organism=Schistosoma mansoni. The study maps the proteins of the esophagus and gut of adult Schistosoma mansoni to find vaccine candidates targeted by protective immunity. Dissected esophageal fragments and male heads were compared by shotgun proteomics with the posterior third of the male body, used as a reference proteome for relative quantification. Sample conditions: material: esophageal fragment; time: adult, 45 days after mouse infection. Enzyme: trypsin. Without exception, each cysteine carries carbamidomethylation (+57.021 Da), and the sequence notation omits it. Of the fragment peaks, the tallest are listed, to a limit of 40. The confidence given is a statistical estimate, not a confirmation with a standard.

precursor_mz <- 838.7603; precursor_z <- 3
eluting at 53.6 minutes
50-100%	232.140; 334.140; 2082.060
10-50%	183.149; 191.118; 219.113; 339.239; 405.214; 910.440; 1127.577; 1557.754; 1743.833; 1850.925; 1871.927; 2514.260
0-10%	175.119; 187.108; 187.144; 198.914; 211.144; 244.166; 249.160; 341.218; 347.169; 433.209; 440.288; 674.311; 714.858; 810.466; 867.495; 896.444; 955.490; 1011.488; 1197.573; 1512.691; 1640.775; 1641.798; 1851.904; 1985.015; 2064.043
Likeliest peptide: FADVPIKWESVDVTPRPTEDGR
Certainty: near certain, 99%
Competing matches: none
Elemental formula: C112H172N30O36 | Error: +1.6 ppm | Matched intensity: 83% | Protein match: Isocitrate dehydrogenase [NAD] subunit, mitochondrial (A0A3Q0KUU4) | Position in protein: 48-69 | Observed mass: 2513.259 Da | Stretches of unproven order: F1-A2, S10-D12, V13-R16, P17-E19
Assigned peaks: 2082.060 (y18); 334.140 (b3); 232.140 (y2); 1743.833 (y15); 1127.577 (y10); 1871.927 (y16); 339.239 (PIK internal); 405.214 (a4); 2514.260 (precursor); 183.149 (PI-CO internal); 219.113 (b2); 1557.754 (y14); 910.440 (y8-NH3); 191.118 (a2); 187.108 (SV internal); 211.144 (PI internal); 2064.043 (y18-H2O); 714.858 (y13²⁺); 1985.015 (y17); 347.169 (y3); 1011.488 (y9-NH3); 433.209 (b4); 674.311 (y6); 175.119 (y1)